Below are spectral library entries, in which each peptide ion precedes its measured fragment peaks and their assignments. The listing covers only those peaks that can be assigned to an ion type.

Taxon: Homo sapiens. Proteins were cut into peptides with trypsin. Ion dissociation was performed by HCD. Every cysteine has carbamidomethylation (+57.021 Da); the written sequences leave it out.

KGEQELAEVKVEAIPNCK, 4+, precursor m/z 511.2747
518.2431 ... 100 [y4]
129.1033 ... 30 [y1-18]
572.2711 ... 29 [b5]
259.6249 ... 27 [y4^2]
984.5092 ... 25 [b9]
307.1454 ... 21 [y2]
428.2528 ... 16 [internal-AEVK]
706.3792 ... 15 [b13^2]
102.0562 ... 14 [imm E]
421.1881 ... 12 [y3]
685.3529 ... 10 [b6]
679.3668 ... 10 [y12^2]
885.4395 ... 9 [b8]
756.3923 ... 9 [b7]
372.1350 ... 9 [internal-PNC]
670.8593 ... 7 [b12^2]
501.2166 ... 7 [y4-17]
212.1056 ... 6 [internal-PN]
443.2309 ... 6 [b4]
727.4037 ... 6 [y13-17^2]
201.1244 ... 6 [internal-EV-28]
157.1344 ... 6 [internal-LA-28]
657.3558 ... 5 [a6]
300.1565 ... 5 [internal-AEV]
831.4010 ... 5 [y7]
201.0880 ... 5 [internal-AE]
597.8331 ... 5 [b11-17^2]
229.1196 ... 5 [internal-EV]
426.2021 ... 4 [b4-17]
597.3364 ... 4 [b11-18^2]
554.2579 ... 4 [b5-18]
634.8359 ... 4 [y11-18^2]
185.1289 ... 4 [internal-LA]
228.1720 ... 4 [internal-VK]
930.4749 ... 4 [y8]
Confidence: firm, 99%

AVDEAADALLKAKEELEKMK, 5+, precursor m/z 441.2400
129.1025 ... 100 [y1-18]
143.1180 ... 66 [a2]
316.1146 ... 19 [internal-DEA]
171.1129 ... 19 [b2]
617.3468 ... 18 [y10^2]
673.8882 ... 18 [y11^2]
147.1127 ... 17 [y1]
286.1390 ... 16 [b3]
130.0866 ... 16 [y1-17]
258.1084 ... 15 [internal-AAD]
300.1548 ... 14 [internal-DAL]
278.1532 ... 14 [y2]
102.0555 ... 13 [imm E]
104.0534 ... 13 [imm M]
415.1823 ... 12 [b4]
1105.5972 ... 12 [y9]
535.2917 ... 11 [y4]
730.9341 ... 10 [y12^2 M+1]
823.4647 ... 9 [y14^2]
730.4274 ... 8 [y12^2]
553.3000 ... 8 [y9^2]
648.3754 ... 8 [y5]
906.4598 ... 8 [y7]
406.2506 ... 8 [y3]
549.3149 ... 7 [y14^3]
Confidence: firm, 99%

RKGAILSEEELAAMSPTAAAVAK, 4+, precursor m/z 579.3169
728.4321 ... 100 [y8]
815.4641 ... 45 [y9]
526.3481 ... 33 [b5]
631.3735 ... 28 [y7]
201.1229 ... 21 [y2-17]
639.4275 ... 20 [b6]
412.2182 ... 20 [internal-PTAAA]
530.3337 ... 19 [y6]
511.2870 ... 12 [internal-PTAAAV]
1113.5994 ... 11 [b10]
218.1488 ... 10 [y2]
217.0815 ... 10 [internal-SE]
171.1126 ... 9 [internal-AV]
946.5049 ... 8 [y10]
317.2189 ... 8 [y3]
492.7786 ... 7 [b9^2]
372.1750 ... 7 [internal-EEL]
613.8406 ... 7 [b11^2]
313.1875 ... 6 [internal-AAAV]
388.1357 ... 6 [internal-EEE]
214.1195 ... 6 [internal-AAA]
259.0921 ... 6 [internal-EE]
613.3767 ... 6 [y7-18]
185.0920 ... 5 [internal-SP]
189.0868 ... 5 [internal-SE-28]
Confidence: firm, 99%